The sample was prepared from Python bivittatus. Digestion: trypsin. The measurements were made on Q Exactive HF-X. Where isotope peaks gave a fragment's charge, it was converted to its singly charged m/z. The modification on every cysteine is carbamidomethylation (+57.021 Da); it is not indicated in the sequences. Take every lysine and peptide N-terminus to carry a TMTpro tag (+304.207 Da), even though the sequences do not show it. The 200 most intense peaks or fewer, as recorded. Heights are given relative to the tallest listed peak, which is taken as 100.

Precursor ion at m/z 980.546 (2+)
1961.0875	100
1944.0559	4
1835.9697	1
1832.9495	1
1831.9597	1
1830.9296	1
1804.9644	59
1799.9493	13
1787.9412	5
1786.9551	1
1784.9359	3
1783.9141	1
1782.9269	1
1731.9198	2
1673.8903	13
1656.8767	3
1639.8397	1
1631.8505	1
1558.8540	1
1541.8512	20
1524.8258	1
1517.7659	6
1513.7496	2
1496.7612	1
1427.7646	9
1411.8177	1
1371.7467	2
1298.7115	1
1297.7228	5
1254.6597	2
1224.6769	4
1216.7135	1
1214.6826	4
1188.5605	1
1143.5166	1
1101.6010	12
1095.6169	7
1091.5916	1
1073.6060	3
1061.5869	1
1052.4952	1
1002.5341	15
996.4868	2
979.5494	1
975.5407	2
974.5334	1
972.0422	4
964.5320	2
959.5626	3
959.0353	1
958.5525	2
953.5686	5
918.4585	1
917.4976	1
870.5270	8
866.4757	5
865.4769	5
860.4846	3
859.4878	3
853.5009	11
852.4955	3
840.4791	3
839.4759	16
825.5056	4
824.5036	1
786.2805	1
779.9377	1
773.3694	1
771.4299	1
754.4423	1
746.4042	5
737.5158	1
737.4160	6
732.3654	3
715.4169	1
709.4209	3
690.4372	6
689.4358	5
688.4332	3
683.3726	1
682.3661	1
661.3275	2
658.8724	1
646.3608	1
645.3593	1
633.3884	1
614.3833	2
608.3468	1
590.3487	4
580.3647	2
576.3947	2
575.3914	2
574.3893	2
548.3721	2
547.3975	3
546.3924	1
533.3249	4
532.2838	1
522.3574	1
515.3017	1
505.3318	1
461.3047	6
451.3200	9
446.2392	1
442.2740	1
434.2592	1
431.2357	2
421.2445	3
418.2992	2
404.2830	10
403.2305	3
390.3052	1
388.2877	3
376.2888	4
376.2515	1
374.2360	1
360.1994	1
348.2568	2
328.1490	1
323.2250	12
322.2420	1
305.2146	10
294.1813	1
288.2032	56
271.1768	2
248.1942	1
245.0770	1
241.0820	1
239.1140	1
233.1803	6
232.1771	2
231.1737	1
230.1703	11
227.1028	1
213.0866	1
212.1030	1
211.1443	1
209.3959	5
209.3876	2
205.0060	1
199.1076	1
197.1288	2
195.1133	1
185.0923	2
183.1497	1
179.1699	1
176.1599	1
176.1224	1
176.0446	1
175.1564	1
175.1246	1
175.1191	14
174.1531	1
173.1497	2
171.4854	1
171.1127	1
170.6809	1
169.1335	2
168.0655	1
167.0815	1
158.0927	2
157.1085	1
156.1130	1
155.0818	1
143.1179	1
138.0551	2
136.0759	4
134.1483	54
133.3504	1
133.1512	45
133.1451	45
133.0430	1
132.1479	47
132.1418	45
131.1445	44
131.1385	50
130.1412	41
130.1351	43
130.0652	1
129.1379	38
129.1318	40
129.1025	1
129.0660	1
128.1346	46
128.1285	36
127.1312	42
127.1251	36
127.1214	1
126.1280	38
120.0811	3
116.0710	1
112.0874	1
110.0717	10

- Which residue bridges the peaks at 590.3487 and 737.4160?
  The spacing comes out at 147.0673. That corresponds to phenylalanine (F), residue mass 147.0684.

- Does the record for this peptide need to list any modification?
  Nope.

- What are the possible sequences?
  - DLGFQHVLTIEDIR: 98%

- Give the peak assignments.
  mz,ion
110.0717,immonium H
112.0874,immonium R-NH3
120.0811,immonium F
126.1280,reporter
127.1214,reporter
127.1251,reporter
127.1312,reporter
128.1285,reporter
128.1346,reporter
129.1318,reporter
129.1379,reporter
130.1351,reporter
130.1412,reporter
131.1385,reporter
131.1445,reporter
132.1418,reporter
132.1479,reporter
133.1451,reporter
133.1512,reporter
134.1483,reporter
157.1085,y1-H2O
158.0927,y1-NH3
175.1191,y1
271.1768,y2-NH3
288.2032,y2
305.2146,intact tag
403.2305,y3
421.2445,y7-H2O++
446.2392,int(LGFQ)
505.3318,a2
533.3249,b2
590.3487,b3
645.3593,y5
709.4209,a4
737.4160,b4
746.4042,y6
859.4878,y7
860.4846,y7 isotope
865.4769,b5
866.4757,b5 isotope
958.5525,y8
974.5334,a6
1002.5341,b6
1073.6060,a7
1095.6169,y9
1101.6010,b7
1214.6826,b8
1297.7228,b9-H2O
1427.7646,y12

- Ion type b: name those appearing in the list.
  b2, b3, b4, b5, b6, b7 and b8.

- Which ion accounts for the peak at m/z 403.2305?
  m/z 403.2305 = y3; the last 3 residues (DIR), charge 1+.